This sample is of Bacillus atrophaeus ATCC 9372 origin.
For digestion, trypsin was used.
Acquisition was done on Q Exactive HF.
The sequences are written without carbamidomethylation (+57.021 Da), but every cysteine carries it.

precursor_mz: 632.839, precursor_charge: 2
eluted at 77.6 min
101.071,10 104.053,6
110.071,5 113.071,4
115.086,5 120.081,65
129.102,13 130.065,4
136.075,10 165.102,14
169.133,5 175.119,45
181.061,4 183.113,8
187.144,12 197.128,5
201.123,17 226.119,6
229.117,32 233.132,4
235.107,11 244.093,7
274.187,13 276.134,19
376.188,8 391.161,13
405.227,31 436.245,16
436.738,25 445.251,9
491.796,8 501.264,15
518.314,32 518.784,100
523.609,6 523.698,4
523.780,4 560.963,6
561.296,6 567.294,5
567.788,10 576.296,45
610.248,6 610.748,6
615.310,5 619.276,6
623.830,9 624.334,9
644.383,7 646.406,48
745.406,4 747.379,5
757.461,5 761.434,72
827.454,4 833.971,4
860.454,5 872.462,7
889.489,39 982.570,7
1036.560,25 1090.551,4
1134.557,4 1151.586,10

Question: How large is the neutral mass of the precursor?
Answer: 1263.663 Da; that is (m/z − 1.00728) times 2.

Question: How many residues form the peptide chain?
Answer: Length: 10 residues.

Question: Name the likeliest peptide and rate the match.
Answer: LDFQDKLMVR (0.99)

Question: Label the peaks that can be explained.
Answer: 175.119 y1, 274.187 y2, 405.227 y3, 518.314 y4, 646.406 y5, 761.434 y6, 889.489 y7, 445.251 y7^2+, 1036.560 y8, 518.784 y8^2+, 1151.586 y9, 576.296 y9^2+, 229.117 b2, 376.188 b3, 619.276 b5, 860.454 b7, 1090.551 b9, 872.462 y7-NH3, 436.245 y7-H2O^2+, 436.738 y7-NH3^2+, 1134.557 y9-NH3, 567.294 y9-H2O^2+, 567.788 y9-NH3^2+, 201.123 a2, 623.830 parent-H2O^2+, 624.334 parent-NH3^2+, 244.093 int. QD, 276.134 int. FQ, 391.161 int. DFQ, 101.071 immonium Q, 104.053 immonium M, 120.081 immonium F

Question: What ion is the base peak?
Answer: The ion observed at m/z 518.784 is y8^2+. It represents the last 8 residues (FQDKLMVR), charge 2+.

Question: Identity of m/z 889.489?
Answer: The peak at m/z 889.489 is y7: the last 7 residues (QDKLMVR), charge 1+.